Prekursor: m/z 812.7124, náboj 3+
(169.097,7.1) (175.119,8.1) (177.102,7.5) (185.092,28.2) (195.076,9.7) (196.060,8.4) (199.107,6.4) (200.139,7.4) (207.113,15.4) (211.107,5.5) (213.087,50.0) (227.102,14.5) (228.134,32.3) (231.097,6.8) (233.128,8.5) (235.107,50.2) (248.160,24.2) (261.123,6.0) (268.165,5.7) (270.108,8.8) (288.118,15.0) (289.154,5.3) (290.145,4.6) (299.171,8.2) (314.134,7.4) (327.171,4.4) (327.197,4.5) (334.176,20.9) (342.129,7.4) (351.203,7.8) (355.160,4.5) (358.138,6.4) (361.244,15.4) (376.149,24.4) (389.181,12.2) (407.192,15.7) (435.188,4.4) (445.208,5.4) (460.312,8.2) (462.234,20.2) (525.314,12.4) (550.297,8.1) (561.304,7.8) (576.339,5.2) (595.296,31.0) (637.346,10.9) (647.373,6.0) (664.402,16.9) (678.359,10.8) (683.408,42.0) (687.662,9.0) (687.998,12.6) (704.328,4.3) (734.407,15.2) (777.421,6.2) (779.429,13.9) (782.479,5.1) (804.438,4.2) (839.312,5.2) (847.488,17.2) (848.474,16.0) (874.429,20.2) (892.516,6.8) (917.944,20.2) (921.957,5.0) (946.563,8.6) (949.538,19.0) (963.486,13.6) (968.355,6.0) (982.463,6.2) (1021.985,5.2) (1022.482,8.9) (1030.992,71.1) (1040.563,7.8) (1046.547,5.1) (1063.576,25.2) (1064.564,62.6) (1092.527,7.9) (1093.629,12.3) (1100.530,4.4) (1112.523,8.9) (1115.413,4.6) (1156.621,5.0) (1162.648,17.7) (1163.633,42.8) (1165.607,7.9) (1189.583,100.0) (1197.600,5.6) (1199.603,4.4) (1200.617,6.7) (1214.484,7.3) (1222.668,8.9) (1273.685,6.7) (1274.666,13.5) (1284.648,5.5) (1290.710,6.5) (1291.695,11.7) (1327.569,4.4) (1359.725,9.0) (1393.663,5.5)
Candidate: DPYPESPC[+57.0215]MHEFVLSATNLTK (almost certain, 99%)
Molecular formula: C107H162N26O35S2 | Theoretical neutral mass: 2435.1137 Da | Mass error: +0.7 ppm | Matched intensity: 30% | Cleavages seen: 15 of 20 | Organism: Aquifex aeolicus | Residues whose order the peaks leave open: D1-P2, P7-M9, T17-N18, T20-K21
Matched peaks: 1030.992 [y18^2+], 213.087 [b2], 185.092 [a2], 376.149 [b3], 248.160 [y2], 917.944 [y16^2+], 874.429 [y15^2+], 847.488 [y8], 361.244 [y3], 734.407 [y7], 687.998 [y18^3+ iso1], 1093.629 [y10], 195.076 [b2-H2O], 687.662 [y18^3+], 1359.725 [y12], 1112.523 [y19^2+], 1022.482 [y18-NH3^2+], 1222.668 [y11], 946.563 [y9], 314.134 [int. PES], 358.138 [b3-H2O], 982.463 [y17^2+], 647.373 [y6], 576.339 [y5], 1021.985 [y18-H2O^2+]
Likely also present: ETGFPEDAVQFIDR (2+, m/z 812.38): 175.119 [y1], 231.097 [b2], 288.118 [b3], 290.145 [y2], 435.188 [b4], 550.297 [y4], 678.359 [y5], 777.421 [y6], 963.486 [y8], 1092.527 [y9], 1189.583 [y10]

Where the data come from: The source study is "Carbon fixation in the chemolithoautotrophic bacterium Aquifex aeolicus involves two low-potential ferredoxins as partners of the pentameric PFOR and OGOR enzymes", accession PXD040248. The sample analysed here came from Aquifex aeolicus. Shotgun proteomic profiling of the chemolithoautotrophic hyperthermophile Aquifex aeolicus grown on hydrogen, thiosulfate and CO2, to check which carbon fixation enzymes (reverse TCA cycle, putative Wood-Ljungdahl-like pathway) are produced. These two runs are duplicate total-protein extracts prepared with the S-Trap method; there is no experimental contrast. The sample: strain: VF5; material: cells; medium: SME mineral medium with thiosulfate under H2/CO2; time: late exponential phase; extract: total protein extract (5% SDS), S-Trap digestion. Digestion of the proteins employed trypsin. The mass spectrometer used was Q Exactive, with HCD as the fragmentation method.